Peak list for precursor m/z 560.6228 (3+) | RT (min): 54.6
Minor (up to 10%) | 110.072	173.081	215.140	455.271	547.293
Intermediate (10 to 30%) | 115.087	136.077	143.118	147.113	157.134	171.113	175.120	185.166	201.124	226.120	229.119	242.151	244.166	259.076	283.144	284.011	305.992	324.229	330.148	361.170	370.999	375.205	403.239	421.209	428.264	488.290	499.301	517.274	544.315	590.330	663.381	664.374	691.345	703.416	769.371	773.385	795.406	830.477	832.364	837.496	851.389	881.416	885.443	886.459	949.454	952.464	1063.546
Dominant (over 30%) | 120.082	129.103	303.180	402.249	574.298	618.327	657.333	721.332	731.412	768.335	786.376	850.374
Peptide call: DKGVFAIVEM[Oxidation]GDVGAR [0.99]
Modifications: oxidation on M10 | Theoretical neutral mass: 1678.8349 Da | Precursor mass error: +7.0 ppm | Intensity explained: 58% | Backbone bonds with an ion: 10 of 15 | Protein match: Speckle targeted PIP5K1A-regulated poly(A) polymerase (TUT1, Q9H6E5) | Protein positions: 90-105 | Species: Homo sapiens | Neutral mass: 1678.847 Da
Peak assignments:
120.082: F immonium
175.120: y1
201.124: int VE-CO
226.120: b2-H2O
229.119: int VE
283.144: b3-H2O
303.180: y3
361.170: y7^2+
375.205: int GVFA
402.249: y4
517.274: y5
547.293: b5
574.298: y6
590.330: a6
618.327: b6
657.333: y7-CH4SO
703.416: a7
721.332: y7
731.412: b7
786.376: y8-CH4SO
830.477: b8
832.364: y8-H2O
850.374: y8
885.443: y9-CH4SO
949.454: y9

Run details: Organism of origin: Homo sapiens. The enzyme used for digestion was trypsin. Fragmentation type: HCD.